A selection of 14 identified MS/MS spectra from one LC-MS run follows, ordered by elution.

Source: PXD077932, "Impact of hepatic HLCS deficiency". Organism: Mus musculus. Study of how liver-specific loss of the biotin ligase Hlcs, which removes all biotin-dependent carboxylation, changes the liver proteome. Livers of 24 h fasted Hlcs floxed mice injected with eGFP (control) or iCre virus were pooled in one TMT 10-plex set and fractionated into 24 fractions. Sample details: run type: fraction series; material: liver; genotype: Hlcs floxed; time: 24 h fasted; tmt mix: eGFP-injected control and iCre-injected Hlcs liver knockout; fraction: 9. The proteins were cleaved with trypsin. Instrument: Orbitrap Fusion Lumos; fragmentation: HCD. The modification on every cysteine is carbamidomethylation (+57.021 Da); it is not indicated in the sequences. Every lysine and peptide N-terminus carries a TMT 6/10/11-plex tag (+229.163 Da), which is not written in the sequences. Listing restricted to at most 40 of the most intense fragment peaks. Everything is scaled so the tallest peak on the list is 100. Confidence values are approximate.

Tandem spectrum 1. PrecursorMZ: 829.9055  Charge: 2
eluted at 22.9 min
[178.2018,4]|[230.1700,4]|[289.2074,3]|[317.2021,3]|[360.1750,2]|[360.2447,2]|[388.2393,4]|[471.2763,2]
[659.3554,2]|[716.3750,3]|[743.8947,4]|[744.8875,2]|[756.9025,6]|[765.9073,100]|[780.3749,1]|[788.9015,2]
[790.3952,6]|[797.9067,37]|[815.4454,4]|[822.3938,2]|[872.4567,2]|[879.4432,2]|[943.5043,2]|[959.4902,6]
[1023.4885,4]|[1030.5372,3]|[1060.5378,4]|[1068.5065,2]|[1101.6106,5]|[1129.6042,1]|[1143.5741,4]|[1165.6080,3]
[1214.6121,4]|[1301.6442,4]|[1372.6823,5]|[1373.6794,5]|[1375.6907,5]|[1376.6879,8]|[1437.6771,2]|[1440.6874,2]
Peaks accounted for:
y10+: 1023.4885
b1+ +S: 317.2021
b2+ +A: 388.2393
b6+: 780.3749
b7+ +V: 879.4432
y9-CH4SO+: 872.4567
y10-CH4SO+: 959.4902
y11-CH4SO+: 1060.5378
b3-CH4SO+: 471.2763
b5-CH4SO+: 659.3554
b6-CH4SO+: 716.3750
b7-CH4SO+: 815.4454
b8-CH4SO+: 943.5043
b9-CH4SO+: 1030.5372
b10-CH4SO+: 1129.6042
a1+: 289.2074
a2+: 360.2447
parent-CH4SO++: 797.9067
tag ion: 230.1700
Best match: SAM[Oxidation]TSGVQSVM[Oxidation]GSR
Match probability: 90%
Chemical formula: C62[13C]4H116N19[15N]O25S2
Explained intensity: 34%
Protein match: Perilipin-3 (Plin3, Q9DBG5)
Species: Mus musculus

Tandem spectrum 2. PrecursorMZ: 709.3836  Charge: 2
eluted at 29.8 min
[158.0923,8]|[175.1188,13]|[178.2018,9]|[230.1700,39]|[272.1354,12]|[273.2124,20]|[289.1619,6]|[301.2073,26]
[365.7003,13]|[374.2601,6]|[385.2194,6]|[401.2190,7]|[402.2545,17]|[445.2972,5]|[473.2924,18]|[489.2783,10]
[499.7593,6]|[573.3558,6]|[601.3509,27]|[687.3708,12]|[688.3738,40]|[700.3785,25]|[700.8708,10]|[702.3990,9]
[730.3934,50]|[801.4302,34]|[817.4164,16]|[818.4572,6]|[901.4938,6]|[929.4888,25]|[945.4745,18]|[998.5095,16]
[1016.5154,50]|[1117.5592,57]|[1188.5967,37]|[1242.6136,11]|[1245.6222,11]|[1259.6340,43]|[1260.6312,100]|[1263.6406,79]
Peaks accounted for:
y1+ +R: 175.1188
y3+ +GG: 289.1619
y5+ +SL: 489.2783
y7+ +AQ: 688.3738
y8+ +E: 817.4164
y9+ +Q: 945.4745
y11+ +TA: 1117.5592
b1+ +A: 301.2073
b2+ +T: 402.2545
b3+ +A: 473.2924
b4+ +Q: 601.3509
b5+ +E: 730.3934
b6+ +A: 801.4302
b7+ +Q: 929.4888
b8+ +S: 1016.5154
y1-NH3+: 158.0923
y3-NH3+: 272.1354
y4-NH3+: 385.2194
y10-H2O++: 499.7593
b8-H2O+: 998.5095
a1+: 273.2124
a2+: 374.2601
a3+: 445.2972
a4+: 573.3558
a5+: 702.3990
a7+: 901.4938
parent-H2O++: 700.3785
parent-NH3++: 700.8708
tag ion: 230.1700
Best match: ATAQEAQSLGGR
Match probability: 99%
Chemical formula: C55[13C]4H101N18[15N]O21
Explained intensity: 64%
Protein match: Dehydrogenase/reductase SDR family member 1 (Dhrs1, Q99L04)
Species: Mus musculus

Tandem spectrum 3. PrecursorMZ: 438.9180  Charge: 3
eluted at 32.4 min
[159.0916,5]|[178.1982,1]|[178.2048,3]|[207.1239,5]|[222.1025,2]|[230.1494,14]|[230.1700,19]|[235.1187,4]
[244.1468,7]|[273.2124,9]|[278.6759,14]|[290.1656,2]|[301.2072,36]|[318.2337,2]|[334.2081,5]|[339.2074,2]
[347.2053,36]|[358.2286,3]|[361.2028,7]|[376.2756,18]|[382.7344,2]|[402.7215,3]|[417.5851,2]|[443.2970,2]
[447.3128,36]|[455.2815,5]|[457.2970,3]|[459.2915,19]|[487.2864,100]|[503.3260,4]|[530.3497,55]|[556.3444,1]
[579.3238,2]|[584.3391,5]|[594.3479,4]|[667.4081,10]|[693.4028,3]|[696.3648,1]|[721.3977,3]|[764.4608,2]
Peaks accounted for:
y1+ +K: 376.2756
y2+ +A: 447.3128
y3+ +M[Oxidation]: 594.3479
b1+ +A: 301.2072
b2+ +W: 487.2864
b3+ +P: 584.3391
b4+ +H: 721.3977
b4++: 361.2028
y3-CH4SO+: 530.3497
y4-CH4SO+: 667.4081
y5-CH4SO+: 764.4608
a1+: 273.2124
a2+: 459.2915
a3+: 556.3444
a4+: 693.4028
parent-CH4SO+++: 417.5851
internal PH-CO: 207.1239
internal PH: 235.1187
immonium W: 159.0916
tag ion: 230.1700
Best match: AWPHM[Oxidation]AK
Match probability: 99%
Chemical formula: C55[13C]8H97N13[15N]2O13S
Explained intensity: 75%
Protein match: Triokinase/FMN cyclase (Tkfc, Q8VC30)
Species: Mus musculus

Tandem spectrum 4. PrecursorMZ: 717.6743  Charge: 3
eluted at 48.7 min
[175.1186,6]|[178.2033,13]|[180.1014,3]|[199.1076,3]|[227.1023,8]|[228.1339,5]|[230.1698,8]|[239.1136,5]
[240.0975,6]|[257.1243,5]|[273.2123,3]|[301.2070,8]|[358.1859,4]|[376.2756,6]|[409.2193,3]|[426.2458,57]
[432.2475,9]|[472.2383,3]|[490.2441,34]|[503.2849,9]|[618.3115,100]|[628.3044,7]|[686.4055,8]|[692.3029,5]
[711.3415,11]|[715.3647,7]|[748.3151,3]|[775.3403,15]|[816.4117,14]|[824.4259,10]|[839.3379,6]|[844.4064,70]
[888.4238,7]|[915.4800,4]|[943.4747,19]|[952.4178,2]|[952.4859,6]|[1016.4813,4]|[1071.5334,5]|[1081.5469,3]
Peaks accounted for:
y1+ +R: 175.1186
y4+ +PAM[Oxidation]: 490.2441
y6+ +SD: 692.3029
y7+ +M[Oxidation]: 839.3379
y8+ +I: 952.4178
b1+ +A: 301.2070
b2+ +M: 432.2475
b3+ +A: 503.2849
b4+ +D: 618.3115
b5+ +P: 715.3647
b6+ +E: 844.4064
b7+ +V: 943.4747
b8+ +Q: 1071.5334
y4-CH4SO+: 426.2458
y6-CH4SO+: 628.3044
y7-CH4SO+: 775.3403
y8-CH4SO+: 888.4238
y9-CH4SO+: 1016.4813
a1+: 273.2123
a6+: 816.4117
a7+: 915.4800
internal PE-CO: 199.1076
internal PE: 227.1023
internal VQ: 228.1339
internal QQ: 257.1243
tag ion: 230.1698
Best match: AMADPEVQQIM[Oxidation]SDPAM[Oxidation]R
Match probability: 99%
Chemical formula: C85[13C]4H148N23[15N]O31S3
Explained intensity: 84%
Protein match: Stress-induced-phosphoprotein 1 (Stip1, Q60864)
Species: Mus musculus

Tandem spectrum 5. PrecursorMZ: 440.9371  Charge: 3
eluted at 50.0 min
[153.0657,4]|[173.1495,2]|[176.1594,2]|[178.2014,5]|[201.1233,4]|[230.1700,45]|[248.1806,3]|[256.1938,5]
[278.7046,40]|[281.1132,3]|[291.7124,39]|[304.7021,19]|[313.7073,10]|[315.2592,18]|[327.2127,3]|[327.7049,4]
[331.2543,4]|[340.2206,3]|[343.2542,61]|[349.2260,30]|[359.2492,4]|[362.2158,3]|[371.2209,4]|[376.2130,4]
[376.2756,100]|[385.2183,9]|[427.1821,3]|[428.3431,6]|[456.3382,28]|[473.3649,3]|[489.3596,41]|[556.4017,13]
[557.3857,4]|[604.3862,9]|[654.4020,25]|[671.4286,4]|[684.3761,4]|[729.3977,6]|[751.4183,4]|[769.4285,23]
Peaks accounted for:
y1+ +K: 376.2756
y2+ +L: 489.3596
b1+ +L: 343.2542
b2+ +L: 456.3382
b3+ +T: 557.3857
y1-NH3+: 359.2492
b4-H2O+: 654.4020
a1+: 315.2592
a2+: 428.3431
tag ion: 230.1700
Best match: LLTDCLK
Match probability: 95%
Chemical formula: C53[13C]8H107N11[15N]2O16S
Explained intensity: 55%
Protein match: Serine/threonine-protein kinase A-Raf (Araf, P04627)
Species: Mus musculus

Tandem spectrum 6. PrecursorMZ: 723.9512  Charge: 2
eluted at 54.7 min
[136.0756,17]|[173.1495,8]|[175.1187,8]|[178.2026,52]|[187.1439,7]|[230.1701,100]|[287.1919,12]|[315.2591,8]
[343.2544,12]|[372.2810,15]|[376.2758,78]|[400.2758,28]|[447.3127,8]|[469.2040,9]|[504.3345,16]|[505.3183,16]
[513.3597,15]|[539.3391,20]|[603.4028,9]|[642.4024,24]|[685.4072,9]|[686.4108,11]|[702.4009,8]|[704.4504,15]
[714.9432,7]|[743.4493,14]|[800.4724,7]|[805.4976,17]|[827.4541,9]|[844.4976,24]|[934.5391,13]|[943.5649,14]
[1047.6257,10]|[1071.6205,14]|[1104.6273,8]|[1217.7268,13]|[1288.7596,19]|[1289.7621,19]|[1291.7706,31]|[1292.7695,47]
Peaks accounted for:
y1+ +K: 376.2758
y2+ +Q: 504.3345
y3+ +V: 603.4028
y4+ +T: 704.4504
y5+ +T: 805.4976
y6+ +E: 934.5391
y7+ +L: 1047.6257
b1+ +G: 287.1919
b2+ +L: 400.2758
b3+ +L: 513.3597
b4+ +E: 642.4024
b5+ +T: 743.4493
b6+ +T: 844.4976
b7+ +V: 943.5649
b8+ +Q: 1071.6205
a2+: 372.2810
parent-H2O++: 714.9432
tag ion: 230.1701
Best match: GLLETTVQK
Match probability: 99%
Chemical formula: C59[13C]8H117N13[15N]2O19
Explained intensity: 55%
Protein match: U4/U6.U5 tri-snRNP-associated protein 1 (Sart1, Q9Z315)
Species: Mus musculus

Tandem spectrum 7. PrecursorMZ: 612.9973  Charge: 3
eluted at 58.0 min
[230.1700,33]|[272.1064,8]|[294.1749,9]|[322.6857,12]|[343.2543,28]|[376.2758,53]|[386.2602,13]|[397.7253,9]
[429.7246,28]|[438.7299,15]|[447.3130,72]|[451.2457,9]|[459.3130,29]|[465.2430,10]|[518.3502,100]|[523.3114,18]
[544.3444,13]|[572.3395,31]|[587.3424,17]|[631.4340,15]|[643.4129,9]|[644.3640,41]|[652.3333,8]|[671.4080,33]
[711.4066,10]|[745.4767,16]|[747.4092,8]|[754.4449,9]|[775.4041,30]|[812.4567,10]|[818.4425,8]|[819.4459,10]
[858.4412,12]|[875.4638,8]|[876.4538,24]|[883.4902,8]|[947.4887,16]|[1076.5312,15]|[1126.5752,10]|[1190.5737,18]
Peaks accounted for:
y1+ +K: 376.2758
y2+ +M[Oxidation]: 523.3114
b2+ +VG: 386.2602
b3+ +W: 572.3395
b4+ +V: 671.4080
b5+ +M[Oxidation]: 818.4425
b6+ +G: 875.4638
y2-CH4SO+: 459.3130
b5-CH4SO+: 754.4449
a3+: 544.3444
a4+: 643.4129
tag ion: 230.1700
Best match: VGWVM[Oxidation]GPDNIM[Oxidation]K
Match probability: 99%
Chemical formula: C76[13C]8H135N17[15N]2O22S2
Explained intensity: 31%
Protein match: Kynurenine--oxoglutarate transaminase 1 (Kyat1, Q8BTY1)
Species: Mus musculus

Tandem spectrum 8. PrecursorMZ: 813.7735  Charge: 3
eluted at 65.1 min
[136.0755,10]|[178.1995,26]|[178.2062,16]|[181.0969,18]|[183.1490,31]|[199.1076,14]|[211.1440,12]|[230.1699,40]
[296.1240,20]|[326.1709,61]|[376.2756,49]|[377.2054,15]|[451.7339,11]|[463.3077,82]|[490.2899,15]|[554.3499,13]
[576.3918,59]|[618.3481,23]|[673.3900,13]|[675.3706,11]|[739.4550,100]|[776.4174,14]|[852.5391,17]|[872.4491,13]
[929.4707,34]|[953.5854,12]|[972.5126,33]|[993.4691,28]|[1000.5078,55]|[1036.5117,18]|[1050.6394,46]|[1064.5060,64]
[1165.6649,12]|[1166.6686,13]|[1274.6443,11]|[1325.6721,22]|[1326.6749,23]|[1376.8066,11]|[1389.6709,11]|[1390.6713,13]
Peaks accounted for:
y1+ +K: 376.2756
y2+ +S: 463.3077
y3+ +L: 576.3918
y4+ +Y: 739.4550
y5+ +I: 852.5391
y6+ +T: 953.5854
y7+ +P: 1050.6394
y8+ +D: 1165.6649
b1+ +M[Oxidation]: 377.2054
b2+ +L: 490.2899
b3+ +Q: 618.3481
b4+ +G: 675.3706
b5+ +T: 776.4174
b7+ +CG: 993.4691
b8+ +A: 1064.5060
b10+ +PI: 1274.6443
b11+ +D: 1389.6709
b3-CH4SO+: 554.3499
b6-CH4SO+: 872.4491
b7-CH4SO+: 929.4707
b8-CH4SO+: 1000.5078
b11-CH4SO+: 1325.6721
a8+: 1036.5117
internal PT-H2O: 181.0969
internal PI-CO: 183.1490
internal PT: 199.1076
internal PI: 211.1440
internal PID: 326.1709
immonium Y: 136.0755
tag ion: 230.1699
y8+ M+1: 1166.6686
b11-CH4SO+ M+1: 1326.6749
b11+ M+1: 1390.6713
Best match: M[Oxidation]LQGTCGAPIDPTIYLSK
Match probability: 99%
Chemical formula: C102[13C]8H181N23[15N]2O32S2
Explained intensity: 88%
Protein match: Cytochrome P450 2A12 (Cyp2a12, P56593)
Species: Mus musculus

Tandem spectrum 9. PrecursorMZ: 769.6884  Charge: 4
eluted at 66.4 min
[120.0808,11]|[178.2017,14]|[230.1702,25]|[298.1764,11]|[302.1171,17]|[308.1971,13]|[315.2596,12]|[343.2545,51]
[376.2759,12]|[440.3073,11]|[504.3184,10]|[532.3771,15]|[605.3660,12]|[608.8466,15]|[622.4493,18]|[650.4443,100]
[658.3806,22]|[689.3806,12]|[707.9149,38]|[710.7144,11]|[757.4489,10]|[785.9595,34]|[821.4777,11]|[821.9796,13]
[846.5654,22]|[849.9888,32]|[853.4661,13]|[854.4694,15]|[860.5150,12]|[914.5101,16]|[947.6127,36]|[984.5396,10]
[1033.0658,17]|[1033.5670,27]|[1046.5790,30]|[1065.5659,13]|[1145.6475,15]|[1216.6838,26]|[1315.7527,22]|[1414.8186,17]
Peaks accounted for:
y1+ +K: 376.2759
y2+ +R: 532.3771
y6+: 860.5150
y8+ +GE: 1046.5790
y9+ +V: 1145.6475
y10+ +A: 1216.6838
y10++: 608.8466
y11+ +V: 1315.7527
y11++: 658.3806
y12+ +V: 1414.8186
y12++: 707.9149
y13++ +V: 757.4489
y14++ +G: 785.9595
y15++ +A: 821.4777
y16++ +G: 849.9888
y17++ +E: 914.5101
b1+ +L: 343.2545
b2+ +P: 440.3073
b4+ +PL: 650.4443
b6+ +PV: 846.5654
b7+ +T: 947.6127
a1+: 315.2596
a4+: 622.4493
internal PVT: 298.1764
internal PGM[Oxidation]: 302.1171
internal PPL: 308.1971
internal PPLPV: 504.3184
internal PPLPVT: 605.3660
tag ion: 230.1702
y15++ M+1: 821.9796
Best match: LPPLPVTPGM[Oxidation]EGAGVVVAVGEGVGDRK
Match probability: 99%
Chemical formula: C131[13C]8H233N33[15N]2O40S
Explained intensity: 82%
Protein match: Synaptic vesicle membrane protein VAT-1 homolog (Vat1, Q62465)
Species: Mus musculus

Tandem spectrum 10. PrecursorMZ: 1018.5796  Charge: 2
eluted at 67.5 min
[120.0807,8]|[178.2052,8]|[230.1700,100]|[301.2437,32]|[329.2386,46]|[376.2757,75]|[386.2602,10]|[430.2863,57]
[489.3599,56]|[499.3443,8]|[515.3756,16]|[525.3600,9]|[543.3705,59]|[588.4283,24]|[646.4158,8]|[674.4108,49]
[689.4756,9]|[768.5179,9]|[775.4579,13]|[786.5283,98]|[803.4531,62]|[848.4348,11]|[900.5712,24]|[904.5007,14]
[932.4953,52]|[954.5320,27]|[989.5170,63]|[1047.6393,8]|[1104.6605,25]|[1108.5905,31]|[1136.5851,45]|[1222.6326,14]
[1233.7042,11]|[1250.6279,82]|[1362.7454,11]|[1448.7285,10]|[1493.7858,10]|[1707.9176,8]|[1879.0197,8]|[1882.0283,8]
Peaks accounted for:
y1+ +K: 376.2757
y2+ +I: 489.3599
y3+ +V: 588.4283
y4+ +T: 689.4756
y5+ +P: 786.5283
y6+ +N: 900.5712
y7+ +F: 1047.6393
y8+ +G: 1104.6605
y9+ +E: 1233.7042
y10+ +E: 1362.7454
y11+ +M: 1493.7858
y13+ +TL: 1707.9176
b1+ +V: 329.2386
b2+ +T: 430.2863
b3+ +L: 543.3705
b4+ +M: 674.4108
b5+ +E: 803.4531
b6+ +E: 932.4953
b7+ +G: 989.5170
b8+ +F: 1136.5851
b9+ +N: 1250.6279
b11+ +PT: 1448.7285
y5-H2O+: 768.5179
b3-H2O+: 525.3600
a1+: 301.2437
a3+: 515.3756
a4+: 646.4158
a5+: 775.4579
a6+: 904.5007
a8+: 1108.5905
a9+: 1222.6326
immonium F: 120.0807
tag ion: 230.1700
Best match: VTLMEEGFNPTVIK
Match probability: 99%
Chemical formula: C87[13C]8H156N18[15N]2O26S
Explained intensity: 93%
Protein match: Long-chain fatty acid transport protein 2 (Slc27a2, O35488)
Species: Mus musculus

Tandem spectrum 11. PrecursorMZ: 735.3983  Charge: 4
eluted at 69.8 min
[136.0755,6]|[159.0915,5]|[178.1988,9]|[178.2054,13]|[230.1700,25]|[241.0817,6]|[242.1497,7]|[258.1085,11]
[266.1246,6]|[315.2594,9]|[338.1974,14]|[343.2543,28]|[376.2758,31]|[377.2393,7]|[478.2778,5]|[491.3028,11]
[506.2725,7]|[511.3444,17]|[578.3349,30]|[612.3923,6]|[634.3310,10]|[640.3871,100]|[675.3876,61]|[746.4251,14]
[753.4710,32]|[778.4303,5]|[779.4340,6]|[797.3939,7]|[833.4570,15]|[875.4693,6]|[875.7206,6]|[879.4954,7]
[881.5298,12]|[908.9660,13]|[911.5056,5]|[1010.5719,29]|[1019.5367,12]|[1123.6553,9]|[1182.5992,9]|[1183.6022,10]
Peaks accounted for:
y1+ +K: 376.2758
y2+ +D: 491.3028
y3+ +S: 578.3349
y4+ +P: 675.3876
y4++: 338.1974
y5+ +A: 746.4251
y6+ +S: 833.4570
y7+ +W: 1019.5367
y8+ +Y: 1182.5992
b1+ +L: 343.2543
b3+ +PA: 511.3444
b4+ +E: 640.3871
b5+ +L: 753.4710
b6+ +Q: 881.5298
b7+ +E: 1010.5719
b8+ +L: 1123.6553
a1+: 315.2594
a4+: 612.3923
internal LQ: 242.1497
internal QE: 258.1085
internal HQ: 266.1246
internal PGLTH: 506.2725
internal PGLTHQ: 634.3310
immonium Y: 136.0755
immonium W: 159.0915
tag ion: 230.1700
y8+ M+1: 1183.6022
Best match: LPAELQELPGLTHQYWSAPSDK
Match probability: 99%
Chemical formula: C129[13C]8H210N30[15N]2O39
Explained intensity: 85%
Protein match: DNA repair nuclease/redox regulator APEX1 (Apex1, P28352)
Species: Mus musculus

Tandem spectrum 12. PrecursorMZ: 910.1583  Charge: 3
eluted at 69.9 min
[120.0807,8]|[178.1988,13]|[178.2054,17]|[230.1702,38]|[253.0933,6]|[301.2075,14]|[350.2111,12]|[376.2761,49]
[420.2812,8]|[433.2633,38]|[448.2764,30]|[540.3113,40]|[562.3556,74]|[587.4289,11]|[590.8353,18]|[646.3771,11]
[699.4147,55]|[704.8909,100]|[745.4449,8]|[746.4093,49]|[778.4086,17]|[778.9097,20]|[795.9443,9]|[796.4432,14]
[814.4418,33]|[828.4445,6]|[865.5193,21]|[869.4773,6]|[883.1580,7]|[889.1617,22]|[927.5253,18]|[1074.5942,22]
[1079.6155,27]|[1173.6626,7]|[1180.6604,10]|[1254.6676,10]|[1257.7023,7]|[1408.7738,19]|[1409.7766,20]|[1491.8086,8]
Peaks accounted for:
y1+ +K: 376.2761
y2+ +W: 562.3556
y3+ +H: 699.4147
y3++: 350.2111
y4+ +D: 814.4418
y5+ +L: 927.5253
y6+ +F: 1074.5942
y7+ +V: 1173.6626
b1+ +K: 587.4289
b3+ +YD: 865.5193
b3++: 433.2633
b5+ +VD: 1079.6155
b5++: 540.3113
b6+ +T: 1180.6604
b6++: 590.8353
b8+ +LD: 1408.7738
b8++: 704.8909
b9++ +M[Oxidation]: 778.4086
b9-CH4SO+: 1491.8086
internal DH: 253.0933
immonium F: 120.0807
tag ion: 230.1702
b9++ M+1: 778.9097
b8+ M+1: 1409.7766
Best match: KYDVDTLDM[Oxidation]VFLDHWK
Match probability: 99%
Chemical formula: C118[13C]12H197N24[15N]3O34S
Explained intensity: 74%
Protein match: Catechol O-methyltransferase (Comt, O88587)
Species: Mus musculus

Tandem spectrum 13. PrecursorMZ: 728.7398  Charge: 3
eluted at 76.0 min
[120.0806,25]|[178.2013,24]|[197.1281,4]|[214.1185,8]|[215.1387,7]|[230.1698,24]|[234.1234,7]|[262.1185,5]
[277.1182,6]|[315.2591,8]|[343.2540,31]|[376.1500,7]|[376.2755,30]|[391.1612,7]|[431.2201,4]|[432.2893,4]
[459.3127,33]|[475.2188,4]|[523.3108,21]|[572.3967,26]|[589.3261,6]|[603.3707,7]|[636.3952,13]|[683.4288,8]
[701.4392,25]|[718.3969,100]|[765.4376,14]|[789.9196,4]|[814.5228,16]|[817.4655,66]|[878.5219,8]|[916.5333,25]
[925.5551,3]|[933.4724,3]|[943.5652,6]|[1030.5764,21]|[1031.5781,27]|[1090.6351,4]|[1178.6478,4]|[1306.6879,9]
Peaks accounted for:
y1+ +K: 376.2755
y2+ +M[Oxidation]: 523.3108
y3+ +L: 636.3952
y4+ +E: 765.4376
y5+ +I: 878.5219
b1+ +L: 343.2540
b3+ +PY: 603.3707
b4+ +D: 718.3969
b5+ +V: 817.4655
b6+ +V: 916.5333
b7+ +N: 1030.5764
b9+ +FE: 1306.6879
y2-CH4SO+: 459.3127
y3-CH4SO+: 572.3967
y4-CH4SO+: 701.4392
y5-CH4SO+: 814.5228
y6-CH4SO+: 943.5652
y7-CH4SO+: 1090.6351
a1+: 315.2591
internal VN: 214.1185
internal NF-CO: 234.1234
internal NF: 262.1185
internal FE: 277.1182
internal PYD: 376.1500
internal NFE: 391.1612
internal PYDV: 475.2188
immonium F: 120.0806
tag ion: 230.1698
Best match: LPYDVVNFEIELM[Oxidation]K
Match probability: 99%
Chemical formula: C96[13C]8H164N18[15N]2O28S
Explained intensity: 85%
Protein match: Dihydropyrimidine dehydrogenase [NADP(+)] (Dpyd, Q8CHR6)
Species: Mus musculus

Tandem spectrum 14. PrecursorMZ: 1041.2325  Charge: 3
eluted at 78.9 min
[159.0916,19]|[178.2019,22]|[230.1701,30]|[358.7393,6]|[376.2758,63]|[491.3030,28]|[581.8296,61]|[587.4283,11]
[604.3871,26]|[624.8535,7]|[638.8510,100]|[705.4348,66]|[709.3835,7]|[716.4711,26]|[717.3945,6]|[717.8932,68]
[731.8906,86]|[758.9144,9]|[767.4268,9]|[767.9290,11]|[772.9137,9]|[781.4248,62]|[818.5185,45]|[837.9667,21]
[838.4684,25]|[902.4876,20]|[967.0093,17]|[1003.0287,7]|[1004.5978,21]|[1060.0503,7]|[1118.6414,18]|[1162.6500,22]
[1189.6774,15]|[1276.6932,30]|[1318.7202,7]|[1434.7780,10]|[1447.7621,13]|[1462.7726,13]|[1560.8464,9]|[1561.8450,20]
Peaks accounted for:
y1+ +K: 376.2758
y2+ +D: 491.3030
y3+ +L: 604.3871
y4+ +T: 705.4348
y5+ +L: 818.5185
y6+ +W: 1004.5978
y7+ +N: 1118.6414
y8+ +A: 1189.6774
y9+ +E: 1318.7202
y10+ +E: 1447.7621
y11+ +I: 1560.8464
b1+ +K: 587.4283
b2+ +E: 716.4711
b2++: 358.7393
b6+: 1162.6500
b6++: 581.8296
b7+ +N: 1276.6932
b7++: 638.8510
b8+ +W: 1462.7726
b8++: 731.8906
b9+ +V: 1561.8450
b9++: 781.4248
b10++ +I: 837.9667
b11++ +E: 902.4876
b12++ +E: 967.0093
b9-NH3++: 772.9137
a8+: 1434.7780
immonium W: 159.0916
tag ion: 230.1701
b10++ M+1: 838.4684
Best match: KEPSFDNWVIEEANWLTLDK
Match probability: 99%
Chemical formula: C136[13C]12H224N29[15N]3O41
Explained intensity: 85%
Protein match: Glycine N-methyltransferase (Gnmt, Q9QXF8)
Species: Mus musculus